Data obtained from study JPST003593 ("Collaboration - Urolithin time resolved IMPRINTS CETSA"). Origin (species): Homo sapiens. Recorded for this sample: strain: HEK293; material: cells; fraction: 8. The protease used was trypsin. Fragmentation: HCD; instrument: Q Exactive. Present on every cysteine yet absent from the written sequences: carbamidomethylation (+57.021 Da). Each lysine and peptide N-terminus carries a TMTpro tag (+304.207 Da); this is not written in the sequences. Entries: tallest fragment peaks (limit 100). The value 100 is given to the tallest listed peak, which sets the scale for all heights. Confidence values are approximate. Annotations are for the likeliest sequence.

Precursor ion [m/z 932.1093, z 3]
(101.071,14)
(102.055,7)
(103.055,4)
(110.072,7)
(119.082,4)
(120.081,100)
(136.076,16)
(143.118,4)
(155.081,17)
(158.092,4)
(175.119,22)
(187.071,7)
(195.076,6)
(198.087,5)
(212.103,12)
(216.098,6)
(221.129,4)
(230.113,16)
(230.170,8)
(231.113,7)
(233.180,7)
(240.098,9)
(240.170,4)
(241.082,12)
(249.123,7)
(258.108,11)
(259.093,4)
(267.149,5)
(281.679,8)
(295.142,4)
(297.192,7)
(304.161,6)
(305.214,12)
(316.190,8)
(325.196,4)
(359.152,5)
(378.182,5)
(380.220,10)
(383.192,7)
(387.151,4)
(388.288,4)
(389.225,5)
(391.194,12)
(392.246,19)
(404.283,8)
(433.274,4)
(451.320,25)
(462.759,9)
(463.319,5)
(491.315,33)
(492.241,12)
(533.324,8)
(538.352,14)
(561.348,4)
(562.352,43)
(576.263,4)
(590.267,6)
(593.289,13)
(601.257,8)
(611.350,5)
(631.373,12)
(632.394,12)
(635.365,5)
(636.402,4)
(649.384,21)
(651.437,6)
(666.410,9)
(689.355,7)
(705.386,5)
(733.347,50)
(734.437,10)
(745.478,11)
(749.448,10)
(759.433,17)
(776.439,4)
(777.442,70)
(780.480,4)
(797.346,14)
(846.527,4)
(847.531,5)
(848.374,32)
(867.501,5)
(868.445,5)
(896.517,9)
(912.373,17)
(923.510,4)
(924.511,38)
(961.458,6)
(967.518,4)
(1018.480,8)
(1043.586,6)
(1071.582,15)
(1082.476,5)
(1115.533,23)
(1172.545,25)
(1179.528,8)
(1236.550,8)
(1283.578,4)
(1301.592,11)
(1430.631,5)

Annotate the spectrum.
175.12 (y(1)+); 304.16 (y(2)+); 391.19 (y(3)+); 492.24 (y(4)+); 593.29 (y(5)+); 797.35 (y(7)+); 912.37 (y(8)+); 1082.48 (y(10)+); 1179.53 (y(11)+); 590.27 (y(11)++); 1236.55 (y(12)+); 392.25 (b(1)+); 491.32 (b(2)+); 562.35 (b(3)+); 649.38 (b(4)+); 777.44 (b(5)+); 924.51 (b(6)+); 1071.58 (b(7)+); 158.09 (y(1)-NH3+); 576.26 (y(5)-NH3+); 733.35 (y(7)-CH4SO+); 848.37 (y(8)-CH4SO+); 961.46 (y(9)-CH4SO+); 1018.48 (y(10)-CH4SO+); 1115.53 (y(11)-CH4SO+); 1301.59 (y(13)-CH4SO+); 1430.63 (y(14)-CH4SO+); 631.37 (b(4)-H2O+); 759.43 (b(5)-H2O+); 463.32 (a(2)+); 749.45 (a(5)+); 896.52 (a(6)+); 1043.59 (a(7)+); 155.08 (internal GP); 187.07 (internal EG); 198.09 (internal SQ-H2O); 212.10 (internal GPG); 216.10 (internal SQ); 221.13 (internal FT-CO); 230.11 (internal TQ); 231.11 (internal FT-H2O); 240.10 (internal QE-H2O); 241.08 (internal EE-H2O); 249.12 (internal FT); 258.11 (internal QE); 259.09 (internal EE); 267.15 (internal FF-CO); 295.14 (internal FF); 383.19 (internal PGID); 387.15 (internal QEE); 101.07 (imm. Q); 102.06 (imm. E); 120.08 (imm. F); 305.21 (whole tag)

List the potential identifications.
SVASQFFTQEEGPGIDGM[Oxidation]TTSER (99%)

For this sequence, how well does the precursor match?
We calculate m/z 932.1102, so the error is -1.0 ppm.

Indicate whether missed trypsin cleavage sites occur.
Missed cleavages: none.

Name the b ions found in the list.
b1, b2, b3, b4, b5, b6 and b7.

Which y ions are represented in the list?
y1, y2, y3, y4, y5, y7, y8, y10, y11 and y12.